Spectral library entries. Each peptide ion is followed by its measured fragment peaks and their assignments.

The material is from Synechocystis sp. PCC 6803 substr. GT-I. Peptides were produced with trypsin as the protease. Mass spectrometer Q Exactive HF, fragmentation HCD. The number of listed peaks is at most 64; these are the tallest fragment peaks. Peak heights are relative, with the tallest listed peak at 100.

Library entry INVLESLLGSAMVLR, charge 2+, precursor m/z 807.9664
112.08 6
120.08 6
159.09 5
175.12 14 y1
185.17 5 internal VL-CO
195.11 6
213.16 7 internal VL
214.12 7 internal NV
215.14 7 internal LE-CO
228.13 75 b2
243.13 7 internal LE
327.20 60 b3
395.27 8
440.29 6 b4
456.25 13 internal NVLE
509.31 10
518.31 6 y4
555.15 6
577.36 11
589.35 6 y5
599.58 11
599.78 3
599.98 4
610.38 3
621.79 7
621.99 7
627.00 7
638.35 7 b6-H2O
643.80 3
649.61 3
656.36 8 b6
657.30 11
671.82 6
676.38 18 y6
701.64 7
728.34 8
733.40 100 y7
736.06 8
736.27 7
752.87 7
753.08 7
769.68 7
769.89 6
770.09 10
785.74 8
785.99 11
786.49 16
786.69 8
786.89 13
787.10 20
787.30 9
790.50 8
802.76 7
803.51 12
803.70 22
803.91 19
804.11 25
804.31 15
846.49 71 y8
959.57 21 y9
1046.60 62 y10
1175.65 62 y11
1288.73 43 y12
1387.80 12 y13
Probability: 99%

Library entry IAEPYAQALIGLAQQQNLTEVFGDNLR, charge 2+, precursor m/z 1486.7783
233.13 5 internal PY-CO
261.12 5 internal PY
288.20 3 y2
313.19 3 internal QAL
332.16 8 internal PYA
349.19 3
384.22 3 internal AQAL
402.25 21 y3
443.19 3
460.22 20 internal PYAQ
517.27 4 y4
531.26 13 internal PYAQA
532.24 5
574.29 25
616.35 4
627.31 4 b6-H2O
642.29 8
644.34 23 internal PYAQAL
645.33 11 b6
660.30 6
721.36 34 y6
731.34 8
740.40 3
755.37 4 b7-H2O
756.36 3 b7-NH3
757.42 15
773.38 14 b7
814.45 4
820.43 20 y7
827.39 3 b8-NH3
844.42 31 b8
886.47 5
912.48 4
927.53 4
929.51 3 a9
949.47 12 y8
957.50 30 b9
998.57 3
1014.52 4
1050.52 20 y9
1070.59 14 b10
1127.61 11 b11
1163.61 8 y10
1240.69 6 b12
1277.65 15 y11
1311.73 4 b13
1330.20 5 y24^2
1388.68 4 y12-NH3
1405.71 15 y12
1516.74 5 y13-NH3
1533.77 17 y13
1644.80 8 y14-NH3
1661.82 25 y14
1715.84 5 y15-NH3
1732.86 45 y15
1845.95 15 y16
1885.95 10 y17-NH3
1902.97 100 y17
1999.04 3 y18-NH3
2016.05 35 y18
2129.14 21 y19
2200.17 17 y20
2328.24 7 y21
2399.27 4 b22
Probability: 99%

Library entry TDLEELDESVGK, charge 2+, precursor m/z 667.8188
129.07 8
129.10 8 y1-H2O
130.09 4 y1-NH3
145.10 6
147.11 7 y1
171.08 20
171.15 11
173.06 4
186.12 4 y2-H2O
189.09 30 a2
199.14 20
199.18 6
201.12 12 internal DL-CO
204.13 40 y2
211.43 6
215.14 18 internal LE-CO
217.08 100 b2
229.12 9 internal DL
243.13 36 internal LE
245.08 4 internal DE
259.09 7 internal EE
260.14 23
284.16 8
288.14 7
302.17 4 a3
303.20 17 y3
312.16 8 b3-H2O
312.23 11
314.10 5
330.17 33 b3
346.12 5
358.16 9 internal DLE
359.03 5
372.18 13 internal LEE
390.23 23 y4
413.20 7
431.21 5 a4
441.20 7 b4-H2O
459.21 14 b4
469.19 6
487.20 6 internal DLEE
508.22 5
509.22 5
519.28 22 y5
556.22 5
570.24 5 b5-H2O
588.25 7 b5
634.30 41 y6
680.27 5
747.39 51 y7
751.30 6
752.31 8
858.42 13 y8-H2O
876.43 87 y8
907.39 9
908.40 19
969.45 5
975.47 5
987.46 17 y9-H2O
1005.47 74 y9
1021.48 7
1046.51 15
1118.56 36 y10
1233.59 6 y11
Probability: 99%

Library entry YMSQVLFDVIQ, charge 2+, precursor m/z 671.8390
101.07 5 Q immonium
104.05 4 M immonium
120.08 4 F immonium
130.05 53 y1-NH3
136.08 5 Y immonium
143.12 3
147.08 100 y1
169.13 6
175.12 2
187.11 2 internal DV-CO
197.13 4
213.16 2 internal VL
215.10 4 internal DV
216.10 5 internal SQ
219.11 6
229.12 2
243.13 2 y2-NH3
260.16 31 y2
263.10 6 internal FD
267.12 8 a2
283.14 2
284.16 2
295.11 5 b2
297.16 2 internal SQV-H2O
315.17 6 internal SQV
328.19 3 internal DVI
347.14 3 internal MSQ
360.16 2
362.17 9 internal FDV
376.19 7 internal LFD
403.23 2
407.25 3
410.24 2
428.25 2 internal SQVL
446.21 3 internal MSQV
447.26 4
475.26 9 internal VLFD
492.19 4 b4-H2O
510.20 4 b4
516.32 2
559.29 2
564.25 2
573.30 1
574.33 2
581.28 3 a5
588.34 2
591.26 2 b5-H2O
609.27 9 b5
617.36 9
621.33 2 y5
623.28 2
677.33 2
704.34 2 b6-H2O
722.36 5 b6
813.48 13
869.42 2 b7
928.51 3
936.46 1
984.45 7 b8
1083.52 1 b9
Probability: 99%